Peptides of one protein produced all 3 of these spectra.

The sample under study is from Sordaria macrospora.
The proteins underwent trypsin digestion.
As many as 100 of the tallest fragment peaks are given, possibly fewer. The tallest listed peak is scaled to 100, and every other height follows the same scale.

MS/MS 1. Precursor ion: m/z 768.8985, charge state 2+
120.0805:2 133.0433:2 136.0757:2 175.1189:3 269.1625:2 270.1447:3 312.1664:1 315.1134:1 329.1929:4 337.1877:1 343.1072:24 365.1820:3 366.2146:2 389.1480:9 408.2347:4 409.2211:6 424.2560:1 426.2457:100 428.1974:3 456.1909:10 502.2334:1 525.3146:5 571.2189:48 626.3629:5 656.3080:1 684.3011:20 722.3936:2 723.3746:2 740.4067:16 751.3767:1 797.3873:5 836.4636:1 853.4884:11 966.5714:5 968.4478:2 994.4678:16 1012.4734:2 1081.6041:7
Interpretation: [Gln->pyro-Glu]-QAC[Carbamidomethyl]LDLLNTVPPGR [99%]
Labelled peaks: 133.0433: C(cam) immonium; 175.1189: y1+; 312.1664: y3-NH3+; 315.1134: a3+; 329.1929: y3+; 343.1072: b3+; 389.1480: internal C[Carbamidomethyl]LD; 408.2347: y4-H2O+; 409.2211: y4-NH3+; 426.2457: y4+; 428.1974: a4+; 456.1909: b4+; 502.2334: internal C[Carbamidomethyl]LDL; 525.3146: y5+; 571.2189: b5+; 626.3629: y6+; 656.3080: a6+; 684.3011: b6+; 722.3936: y7-H2O+; 723.3746: y7-NH3+; 740.4067: y7+; 797.3873: b7+; 836.4636: y8-NH3+; 853.4884: y8+; 966.5714: y9+; 994.4678: b9-H2O+; 1012.4734: b9+; 1081.6041: y10+

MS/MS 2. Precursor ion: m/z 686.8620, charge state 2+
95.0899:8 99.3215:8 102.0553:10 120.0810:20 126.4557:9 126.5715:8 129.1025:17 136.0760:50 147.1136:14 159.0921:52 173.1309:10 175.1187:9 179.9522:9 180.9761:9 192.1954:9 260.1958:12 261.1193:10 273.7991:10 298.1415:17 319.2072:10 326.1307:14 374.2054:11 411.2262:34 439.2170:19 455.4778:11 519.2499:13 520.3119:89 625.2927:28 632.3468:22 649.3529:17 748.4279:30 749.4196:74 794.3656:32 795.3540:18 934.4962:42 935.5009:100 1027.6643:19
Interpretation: [Gln->pyro-Glu]-QDVIWVEPYLK [99%]
Labelled peaks: 102.0553: E immonium; 129.1025: y1-H2O+; 136.0760: Y immonium; 147.1136: y1+; 159.0921: W immonium; 260.1958: y2+; 298.1415: a3+; 326.1307: b3+; 374.2054: internal PYL; 439.2170: b4+; 520.3119: y4+; 625.2927: b5+; 649.3529: y5+; 748.4279: y6+; 934.4962: y7+

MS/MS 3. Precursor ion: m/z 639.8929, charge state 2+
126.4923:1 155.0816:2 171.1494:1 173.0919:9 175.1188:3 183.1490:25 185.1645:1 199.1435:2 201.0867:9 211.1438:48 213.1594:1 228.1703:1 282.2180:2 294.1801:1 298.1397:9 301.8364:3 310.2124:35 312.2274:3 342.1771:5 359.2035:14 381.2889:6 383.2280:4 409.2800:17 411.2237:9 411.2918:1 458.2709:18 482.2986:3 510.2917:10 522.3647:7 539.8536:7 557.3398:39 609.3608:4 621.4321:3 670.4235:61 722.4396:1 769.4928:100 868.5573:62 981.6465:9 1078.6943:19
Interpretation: AEPLVVIVVPSR [99%]
Labelled peaks: 171.1494: internal VV-CO; 173.0919: a2+; 175.1188: y1+; 183.1490: internal PL-CO; 185.1645: internal LV-CO; 199.1435: internal VV; 201.0867: b2+; 211.1438: internal PL; 213.1594: internal LV; 298.1397: b3+; 310.2124: internal PLV; 312.2274: internal LVV; 342.1771: y3-NH3+; 359.2035: y3+; 383.2280: a4+; 409.2800: internal PLVV; 411.2237: b4+; 458.2709: y4+; 482.2986: a5+; 510.2917: b5+; 522.3647: internal PLVVI; 539.8536: y10++; 557.3398: y5+; 609.3608: b6+; 621.4321: internal PLVVIV; 670.4235: y6+; 722.4396: b7+; 769.4928: y7+; 868.5573: y8+; 981.6465: y9+; 1078.6943: y10+

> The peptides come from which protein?
RNA helicase (SMACR_05246, A0A8S8ZUH8).

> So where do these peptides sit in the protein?
AEPLVVIVVPSR (238-249), QDVIWVEPYLK (391-401), QACLDLLNTVPPGR (403-416).

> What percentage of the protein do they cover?
The coverage comes to 37 of 608 residues, or 6%.